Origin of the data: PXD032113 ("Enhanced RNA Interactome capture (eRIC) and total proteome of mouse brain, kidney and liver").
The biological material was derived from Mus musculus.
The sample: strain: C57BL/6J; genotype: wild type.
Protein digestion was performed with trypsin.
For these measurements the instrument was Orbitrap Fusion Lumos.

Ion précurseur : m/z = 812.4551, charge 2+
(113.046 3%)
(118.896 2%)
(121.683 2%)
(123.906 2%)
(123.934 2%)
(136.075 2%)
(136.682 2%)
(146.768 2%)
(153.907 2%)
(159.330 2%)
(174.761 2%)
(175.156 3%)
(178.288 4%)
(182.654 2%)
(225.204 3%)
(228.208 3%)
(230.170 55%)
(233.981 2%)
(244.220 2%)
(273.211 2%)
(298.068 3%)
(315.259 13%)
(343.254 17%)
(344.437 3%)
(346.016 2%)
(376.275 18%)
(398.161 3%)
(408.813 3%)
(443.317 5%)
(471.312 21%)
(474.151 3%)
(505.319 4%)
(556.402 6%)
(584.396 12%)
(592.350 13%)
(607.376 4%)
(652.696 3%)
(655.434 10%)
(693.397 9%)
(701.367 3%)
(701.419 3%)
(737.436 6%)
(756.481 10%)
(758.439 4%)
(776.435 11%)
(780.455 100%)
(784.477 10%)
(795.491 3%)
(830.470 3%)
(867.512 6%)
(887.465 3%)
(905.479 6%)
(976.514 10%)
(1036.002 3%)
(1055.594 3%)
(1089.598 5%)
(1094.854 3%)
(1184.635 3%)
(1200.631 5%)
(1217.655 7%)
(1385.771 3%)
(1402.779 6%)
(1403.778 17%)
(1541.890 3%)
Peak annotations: 230.170 [tag ion] | 315.259 [a1] | 343.254 [b1] | 376.275 [y1] | 443.317 [a2] | 471.312 [b2] | 505.319 [y2] | 556.402 [a3] | 584.396 [b3] | 592.350 [y3] | 655.434 [b4] | 693.397 [y4] | 756.481 [a5] | 776.435 [y5-64] | 780.455 [parent-64^2] | 784.477 [b5] | 867.512 [b6-64] | 905.479 [y6-64] | 976.514 [y7-64] | 1055.594 [b8-64] | 1089.598 [y8-64] | 1184.635 [b9-64] | 1217.655 [y9-64]
Assignment: [TMT6plex]-IQLAEM[Oxidation]TSEK[TMT6plex]
Match probability: 99%
Modified residues: a TMT 6/10/11-plex tag on the N-terminus, oxidation on M6 and a TMT 6/10/11-plex tag on K10; Precursor error: +0.1 ppm; Share of listed intensity explained: 73%; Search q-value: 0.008; Measured neutral mass: 1622.896 Da; Order not shown by the fragments: none